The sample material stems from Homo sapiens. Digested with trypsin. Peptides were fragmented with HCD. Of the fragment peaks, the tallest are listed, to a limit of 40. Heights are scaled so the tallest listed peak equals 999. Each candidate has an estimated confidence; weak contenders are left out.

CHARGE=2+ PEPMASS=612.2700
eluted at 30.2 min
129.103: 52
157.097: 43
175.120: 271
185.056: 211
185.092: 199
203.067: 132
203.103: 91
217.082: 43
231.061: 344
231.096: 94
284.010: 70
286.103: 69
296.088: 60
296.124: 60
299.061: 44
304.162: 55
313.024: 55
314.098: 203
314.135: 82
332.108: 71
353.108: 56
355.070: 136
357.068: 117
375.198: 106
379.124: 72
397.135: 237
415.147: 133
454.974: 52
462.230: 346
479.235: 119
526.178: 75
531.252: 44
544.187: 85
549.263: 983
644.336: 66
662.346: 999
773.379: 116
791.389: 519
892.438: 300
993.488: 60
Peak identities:
175.12	y1 +R
304.16	y2 +E
375.20	y3 +A
462.23	y4 +S
549.26	y5 +S
662.35	y6 +L
791.39	y7 +E
892.44	y8 +T
993.49	y9 +T
231.06	b2 +DD
332.11	b3 +T
531.25	y5-18
644.34	y6-18
773.38	y7-18
314.10	b3-18
415.15	b4-18
544.19	b5-18
203.07	a2
185.09	internal TT-18
203.10	internal TT
217.08	internal DT
231.10	internal TE
Peptide: DDTTELSSAER (99%)
Modified residues: none
Elemental formula: C47H78N14O24
Backbone bonds with an ion: 9 of 10
Protein's organism: Homo sapiens
Precursor neutral mass: 1222.525 Da
Residues whose order the peaks leave open: none